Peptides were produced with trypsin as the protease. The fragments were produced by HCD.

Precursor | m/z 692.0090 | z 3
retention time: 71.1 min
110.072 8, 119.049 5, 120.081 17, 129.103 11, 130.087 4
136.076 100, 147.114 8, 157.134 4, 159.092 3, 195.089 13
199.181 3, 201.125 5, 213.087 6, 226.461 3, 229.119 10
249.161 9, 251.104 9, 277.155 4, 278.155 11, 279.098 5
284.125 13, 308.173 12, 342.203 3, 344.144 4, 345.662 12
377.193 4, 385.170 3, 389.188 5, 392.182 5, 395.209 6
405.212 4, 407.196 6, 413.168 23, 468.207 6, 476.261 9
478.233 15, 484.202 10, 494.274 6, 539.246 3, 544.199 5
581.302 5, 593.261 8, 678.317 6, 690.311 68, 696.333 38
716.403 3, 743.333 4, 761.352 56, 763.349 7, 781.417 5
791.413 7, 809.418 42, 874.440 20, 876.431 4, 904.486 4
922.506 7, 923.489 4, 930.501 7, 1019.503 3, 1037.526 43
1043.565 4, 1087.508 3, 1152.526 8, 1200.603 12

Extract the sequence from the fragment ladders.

The precursor has m/z 692.0090 and charge 3+, which gives a neutral mass of 2073.005 Da.

Here is the y series, read from the C-terminus and starting from water plus a proton (19.018):
y1 147.114: +128.096 = K
y2 278.155: +131.041 = M
y3 407.196: +129.041 = E
y4 478.233: +71.037 = A
y5 593.261: +115.028 = D
y6 690.311: +97.050 = P
y7 761.352: +71.041 = A
y8 874.440: +113.088 = L/I
y10 1152.526: +278.086 = a gap that may be D + Y, or M + M(+15.99) (this step gives no order)
The whole peptide (MH+) lies 921.49 above the last y ion, matching unidentified residues

Reading the b ions from the N-terminus, with a proton (1.007) as the start:
b2 195.089: +194.082 = a gap that may be G + H (this step gives no order)
b3 308.173: +113.084 = L/I
b4 395.209: +87.036 = S
b5 494.274: +99.065 = V
b6 581.302: +87.028 = S
b7 696.333: +115.031 = D
b8 809.418: +113.085 = L/I
b9 922.506: +113.088 = L/I
b10 1037.526: +115.020 = D
b11 1200.603: +163.077 = Y

Partial sequence: (194.082 Da)LSVSDLLDYLAPDAEMK. Mass does not tell L from I, so L stands for either.

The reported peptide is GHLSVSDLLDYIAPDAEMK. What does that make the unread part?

- GH: calculated 194.080, observed 194.082
The whole peptide comes to 2073.009 Da, against 2073.005 measured.

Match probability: 99%
Peak identities: 147.114 -> y1 | 278.155 -> y2 | 407.196 -> y3 | 478.233 -> y4 | 593.261 -> y5 | 690.311 -> y6 | 345.662 -> y6++ | 761.352 -> y7 | 874.440 -> y8 | 1152.526 -> y10 | 195.089 -> b2 | 308.173 -> b3 | 395.209 -> b4 | 494.274 -> b5 | 581.302 -> b6 | 696.333 -> b7 | 809.418 -> b8 | 405.212 -> b8++ | 922.506 -> b9 | 1037.526 -> b10 | 1200.603 -> b11 | 129.103 -> y1-H2O | 130.087 -> y1-NH3 | 389.188 -> y3-H2O | 743.333 -> y7-H2O | 377.193 -> b4-H2O | 476.261 -> b5-H2O | 678.317 -> b7-H2O | 791.413 -> b8-H2O | 904.486 -> b9-H2O | 781.417 -> a8 | 201.125 -> internal LS | 213.087 -> internal PD | 229.119 -> internal DL | 249.161 -> internal YI-CO | 251.104 -> internal DY-CO | 277.155 -> internal YI | 279.098 -> internal DY | 284.125 -> internal APD | 342.203 -> internal DLL | 392.182 -> internal LDY | 413.168 -> internal PDAE | 110.072 -> imm H | 136.076 -> imm Y